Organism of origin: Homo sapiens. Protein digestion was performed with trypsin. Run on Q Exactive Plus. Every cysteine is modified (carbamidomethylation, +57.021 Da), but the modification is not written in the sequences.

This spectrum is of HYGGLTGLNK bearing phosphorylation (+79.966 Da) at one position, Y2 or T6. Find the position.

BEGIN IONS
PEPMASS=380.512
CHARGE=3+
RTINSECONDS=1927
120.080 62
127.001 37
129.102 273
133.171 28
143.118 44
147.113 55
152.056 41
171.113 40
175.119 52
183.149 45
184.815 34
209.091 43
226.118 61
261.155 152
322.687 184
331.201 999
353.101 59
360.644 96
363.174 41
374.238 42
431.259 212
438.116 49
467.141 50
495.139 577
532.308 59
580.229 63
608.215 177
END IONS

Y2, not T6, is consistent with b4 at 495.139, y5 at 532.308 and b5 at 608.215. Assigned site Y2: HY(ph)GGLTGLNK.

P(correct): 99%
Annotation:
| m/z | ion |
|---|---|
| 129.102 | y1-H2O |
| 147.113 | y1 |
| 261.155 | y2 |
| 353.101 | a2 |
| 374.238 | y3 |
| 431.259 | y4 |
| 438.116 | b3 |
| 467.141 | a4 |
| 495.139 | b4 |
| 532.308 | y5 |
| 580.229 | a5 |
| 608.215 | b5 |